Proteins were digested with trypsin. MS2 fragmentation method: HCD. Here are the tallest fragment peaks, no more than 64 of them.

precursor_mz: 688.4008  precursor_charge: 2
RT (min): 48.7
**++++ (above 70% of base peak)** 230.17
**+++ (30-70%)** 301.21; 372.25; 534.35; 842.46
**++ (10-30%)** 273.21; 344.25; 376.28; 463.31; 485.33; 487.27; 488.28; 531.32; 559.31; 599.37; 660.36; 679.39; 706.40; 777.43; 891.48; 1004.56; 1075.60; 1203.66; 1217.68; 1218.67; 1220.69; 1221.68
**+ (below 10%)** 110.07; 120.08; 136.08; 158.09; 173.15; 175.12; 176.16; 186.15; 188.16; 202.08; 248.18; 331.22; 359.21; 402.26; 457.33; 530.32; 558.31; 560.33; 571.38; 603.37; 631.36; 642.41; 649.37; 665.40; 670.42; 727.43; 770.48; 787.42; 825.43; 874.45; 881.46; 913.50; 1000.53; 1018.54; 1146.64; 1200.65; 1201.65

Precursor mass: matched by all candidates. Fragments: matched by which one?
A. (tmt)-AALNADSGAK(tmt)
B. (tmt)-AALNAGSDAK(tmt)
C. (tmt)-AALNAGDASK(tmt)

Choose C, (tmt)-AALNAGDASK(tmt).

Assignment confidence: 99%
Labelled peaks: cleaved tag 230.17 | a1 273.21 | b1 301.21 | a2 344.25 | b2 372.25 | y1 376.28 | a3 457.33 | y2 463.31 | b3 485.33 | y3 534.35 | a4 571.38 | b4 599.37 | y4-H2O 631.36 | a5 642.41 | y4 649.37 | b5 670.42 | p-H2O 2+ 679.39 | y5 706.40 | b6 727.43 | y6 777.43 | b7-NH3 825.43 | b7 842.46 | y7-NH3 874.45 | y7 891.48 | b8 913.50 | b9 1000.53 | y8 1004.56 | y9 1075.60